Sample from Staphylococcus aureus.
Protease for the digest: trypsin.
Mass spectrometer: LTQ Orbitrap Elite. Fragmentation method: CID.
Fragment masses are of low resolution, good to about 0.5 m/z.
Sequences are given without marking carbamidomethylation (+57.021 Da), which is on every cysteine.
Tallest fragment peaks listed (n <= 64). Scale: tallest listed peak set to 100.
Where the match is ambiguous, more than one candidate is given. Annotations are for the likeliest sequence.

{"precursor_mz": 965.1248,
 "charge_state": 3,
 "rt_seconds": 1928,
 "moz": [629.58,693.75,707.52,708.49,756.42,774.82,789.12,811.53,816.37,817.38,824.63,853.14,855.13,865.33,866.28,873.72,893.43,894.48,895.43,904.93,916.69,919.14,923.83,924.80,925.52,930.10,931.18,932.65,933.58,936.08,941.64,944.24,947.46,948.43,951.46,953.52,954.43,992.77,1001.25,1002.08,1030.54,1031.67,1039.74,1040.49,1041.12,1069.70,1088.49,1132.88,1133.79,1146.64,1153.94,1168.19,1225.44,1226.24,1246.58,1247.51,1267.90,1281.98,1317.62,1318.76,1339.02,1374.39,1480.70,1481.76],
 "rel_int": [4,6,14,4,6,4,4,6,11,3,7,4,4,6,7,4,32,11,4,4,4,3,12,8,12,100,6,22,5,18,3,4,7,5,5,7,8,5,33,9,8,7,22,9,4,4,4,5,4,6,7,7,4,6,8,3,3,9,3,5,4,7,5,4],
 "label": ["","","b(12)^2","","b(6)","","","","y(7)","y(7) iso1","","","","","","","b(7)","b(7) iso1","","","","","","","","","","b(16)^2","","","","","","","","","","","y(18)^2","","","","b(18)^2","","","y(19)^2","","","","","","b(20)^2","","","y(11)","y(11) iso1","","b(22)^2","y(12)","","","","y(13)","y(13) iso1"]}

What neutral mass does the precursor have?
2892.353 Da, where the mass equals 3 times (m/z − 1.00728).

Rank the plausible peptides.
MRWNPAHPGTHQYATDVDWANINAK, 0.99

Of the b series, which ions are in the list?
b6, b7, b12, b16, b18, b20 and b22.

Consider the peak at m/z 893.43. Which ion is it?
The peak at m/z 893.43 is assigned to b(7), which represents the first 7 residues (MRWNPAH), charge 1+.

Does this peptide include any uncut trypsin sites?
Count: 1. Location: after R2.

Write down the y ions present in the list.
y7, y11, y12, y13, y18 and y19.